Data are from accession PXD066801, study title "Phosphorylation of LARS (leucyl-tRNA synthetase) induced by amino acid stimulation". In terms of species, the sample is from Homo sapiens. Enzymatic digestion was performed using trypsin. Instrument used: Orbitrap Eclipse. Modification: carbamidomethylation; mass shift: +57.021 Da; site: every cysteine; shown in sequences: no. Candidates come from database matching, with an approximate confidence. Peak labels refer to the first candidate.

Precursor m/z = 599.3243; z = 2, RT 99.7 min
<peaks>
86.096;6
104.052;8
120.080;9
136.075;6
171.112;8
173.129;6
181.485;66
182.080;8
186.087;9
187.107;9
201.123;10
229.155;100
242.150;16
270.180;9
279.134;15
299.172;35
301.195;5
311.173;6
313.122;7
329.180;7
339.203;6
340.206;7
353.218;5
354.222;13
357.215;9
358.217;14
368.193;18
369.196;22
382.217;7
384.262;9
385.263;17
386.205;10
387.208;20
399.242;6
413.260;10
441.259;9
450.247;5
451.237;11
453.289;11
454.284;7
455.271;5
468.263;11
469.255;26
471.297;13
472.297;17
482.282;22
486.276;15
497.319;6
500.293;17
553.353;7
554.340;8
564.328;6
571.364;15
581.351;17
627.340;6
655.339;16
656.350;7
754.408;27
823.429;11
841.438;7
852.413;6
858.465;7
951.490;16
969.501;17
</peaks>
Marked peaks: y2 +PL (229.16) | y3 +Q (357.22) | b4 (469.26) | b5 +W (655.34) | b6 +V (754.41) | b7 +S (841.44) | b8 +Q (969.50) | y3-H2O (339.20) | b7-H2O (823.43) | b8-H2O (951.49) | a5 (627.34) | Imm-L/I (86.10) | Imm-F (120.08)
Candidate peptides:
* AFIHWVSQPL | very high
Modifications: none
Monoisotopic mass: 1196.6342 Da
Share of listed intensity explained: 30%
Backbone bonds with an ion: 5 of 9
Organism: Homo sapiens
Cleavage: one end was not made by the enzyme
Residues whose order the peaks leave open: A1-H4, P9-L10